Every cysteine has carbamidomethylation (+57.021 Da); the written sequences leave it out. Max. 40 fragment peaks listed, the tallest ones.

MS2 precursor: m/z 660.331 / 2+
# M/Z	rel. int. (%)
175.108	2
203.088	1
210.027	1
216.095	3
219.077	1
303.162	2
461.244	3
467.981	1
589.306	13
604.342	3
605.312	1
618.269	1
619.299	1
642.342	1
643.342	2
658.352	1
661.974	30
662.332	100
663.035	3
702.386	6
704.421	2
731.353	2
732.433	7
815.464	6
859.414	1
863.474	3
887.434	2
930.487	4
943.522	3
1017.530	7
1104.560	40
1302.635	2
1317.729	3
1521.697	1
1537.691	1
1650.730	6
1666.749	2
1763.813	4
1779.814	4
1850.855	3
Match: SQSSDLIQSAQR
Est. probability: 99%
Molecular formula: C52H90N18O22 | Intensity explained: 31% | Cleavages seen: 7 of 11 | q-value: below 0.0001
Peak annotations: 216.095 = b2, 461.244 = y4, 589.306 = y5, 618.269 = b6, 702.386 = y6, 731.353 = b7, 815.464 = y7, 859.414 = b8, 930.487 = y8, 1017.530 = y9, 1104.560 = y10

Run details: The sample is from Pseudomonas fluorescens. Experimental condition: material: cells; medium: BHI broth; time: 24 h growth; extract: whole-cell lysate, tryptic digest. Enzyme: trypsin. MS instrument: TripleTOF 6600.